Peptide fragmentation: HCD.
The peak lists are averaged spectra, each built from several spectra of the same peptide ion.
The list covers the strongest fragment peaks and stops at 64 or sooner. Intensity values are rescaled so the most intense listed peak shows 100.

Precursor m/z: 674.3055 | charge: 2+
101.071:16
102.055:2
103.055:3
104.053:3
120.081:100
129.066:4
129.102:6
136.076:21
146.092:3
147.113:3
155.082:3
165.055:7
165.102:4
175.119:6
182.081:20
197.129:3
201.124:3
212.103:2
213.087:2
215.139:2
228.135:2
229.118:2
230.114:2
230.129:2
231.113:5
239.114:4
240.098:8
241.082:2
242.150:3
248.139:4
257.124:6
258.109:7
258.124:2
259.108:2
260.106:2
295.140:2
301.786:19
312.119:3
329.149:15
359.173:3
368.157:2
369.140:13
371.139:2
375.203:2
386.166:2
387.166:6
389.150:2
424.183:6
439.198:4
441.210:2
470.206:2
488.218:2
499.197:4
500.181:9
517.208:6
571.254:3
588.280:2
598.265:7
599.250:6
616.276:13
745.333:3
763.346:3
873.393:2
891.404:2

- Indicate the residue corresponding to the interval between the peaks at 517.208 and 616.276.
  The gap amounts to 99.068; the matching residue is valine (V) at residue mass 99.068.

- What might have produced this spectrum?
  1. QEAGMVFQQFY: 0.99

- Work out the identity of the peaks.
  120.081: Imm-F
136.076: Imm-Y
182.081: y1
101.071: a1
329.149: b3
369.140: b4-NH3
616.276: b6
500.181: b5-NH3
240.098: b2-H2O
598.265: b6-H2O
258.109: b2
257.124: internal QQ
517.208: b5
599.250: b6-NH3
231.113: internal MV
499.197: b5-H2O
439.198: y3-H2O
129.066: internal AG
312.119: b3-NH3
763.346: b7
359.173: internal AGMV
104.053: Imm-M
745.333: b7-H2O
241.082: b2-NH3
368.157: b4-H2O
259.108: b2 M+1
260.106: internal AGM
258.124: internal QQ M+1
386.166: b4
588.280: a6
375.203: internal VFQ
873.393: b8-H2O
891.404: b8
102.055: Imm-E
389.150: internal EAGM
230.114: a2

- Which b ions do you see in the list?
  b2, b3, b4, b5, b6, b7 and b8.

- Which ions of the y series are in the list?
  y1.

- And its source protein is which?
  Glutamine transport ATP-binding protein GlnQ (glnQ, P10346), residues 77 to 87.

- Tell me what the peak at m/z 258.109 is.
  The ion b2 accounts for m/z 258.109: the first 2 residues (QE), charge 1+.